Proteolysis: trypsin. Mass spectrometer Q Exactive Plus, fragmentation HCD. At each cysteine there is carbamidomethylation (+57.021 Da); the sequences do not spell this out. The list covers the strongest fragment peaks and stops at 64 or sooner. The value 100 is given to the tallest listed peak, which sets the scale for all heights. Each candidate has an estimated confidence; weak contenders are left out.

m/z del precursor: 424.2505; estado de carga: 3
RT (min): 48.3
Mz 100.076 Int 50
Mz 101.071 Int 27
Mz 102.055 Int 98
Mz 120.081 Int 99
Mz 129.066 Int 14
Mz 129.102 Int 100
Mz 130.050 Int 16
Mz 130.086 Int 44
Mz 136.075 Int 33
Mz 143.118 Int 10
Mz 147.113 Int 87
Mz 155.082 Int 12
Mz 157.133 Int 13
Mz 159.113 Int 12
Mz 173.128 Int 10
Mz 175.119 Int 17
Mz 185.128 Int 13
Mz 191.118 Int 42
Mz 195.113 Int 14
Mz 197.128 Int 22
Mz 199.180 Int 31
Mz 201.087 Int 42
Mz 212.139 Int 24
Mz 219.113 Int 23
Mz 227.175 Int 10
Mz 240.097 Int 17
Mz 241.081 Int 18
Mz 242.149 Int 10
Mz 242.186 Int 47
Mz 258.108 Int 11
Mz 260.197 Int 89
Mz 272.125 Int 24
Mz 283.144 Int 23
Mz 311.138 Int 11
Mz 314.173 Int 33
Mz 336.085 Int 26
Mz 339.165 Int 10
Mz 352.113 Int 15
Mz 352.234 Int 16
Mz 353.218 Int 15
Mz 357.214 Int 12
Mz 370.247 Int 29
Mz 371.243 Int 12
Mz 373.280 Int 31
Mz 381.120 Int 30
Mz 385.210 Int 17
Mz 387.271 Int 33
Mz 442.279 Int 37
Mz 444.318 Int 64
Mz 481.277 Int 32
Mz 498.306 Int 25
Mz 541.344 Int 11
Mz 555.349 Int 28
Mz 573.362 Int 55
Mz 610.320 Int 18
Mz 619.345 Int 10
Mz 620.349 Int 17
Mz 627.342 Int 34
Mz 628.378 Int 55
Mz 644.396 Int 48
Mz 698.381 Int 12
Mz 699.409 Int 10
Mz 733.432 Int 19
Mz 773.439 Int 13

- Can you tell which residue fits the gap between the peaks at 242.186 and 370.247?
  A residue mass of 128.059, that of glutamine (Q), matches the observed gap of 128.061.

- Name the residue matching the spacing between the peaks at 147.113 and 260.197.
  Subtraction gives 113.084, which matches the residue mass of leucine or isoleucine (L/I) (113.084).

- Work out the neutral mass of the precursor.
  That works out to 1269.730 Da: (m/z − 1.00728) × 3.

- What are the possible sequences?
  KLQQEAEAIIK, probability 0.99

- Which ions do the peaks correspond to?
  101.071 is imm. Q | 102.055 is imm. E | 129.102 is y1-H2O | 130.086 is y1-NH3 | 147.113 is y1 | 242.186 is b2 | 260.197 is y2 | 272.125 is internal AEA | 314.173 is b5++ | 352.234 is b3-H2O | 353.218 is b3-NH3 | 370.247 is b3 | 373.280 is y3 | 385.210 is internal AEAI | 444.318 is y4 | 481.277 is b4-NH3 | 498.306 is b4 | 555.349 is y5-H2O | 573.362 is y5 | 610.320 is b5-NH3 | 627.342 is b5 | 644.396 is y6 | 698.381 is b6 | 773.439 is y7

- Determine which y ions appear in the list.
  y1, y2, y3, y4, y5, y6 and y7.

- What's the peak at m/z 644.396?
  Assignment for m/z 644.396: y6, i.e. the last 6 residues (AEAIIK), charge 1+.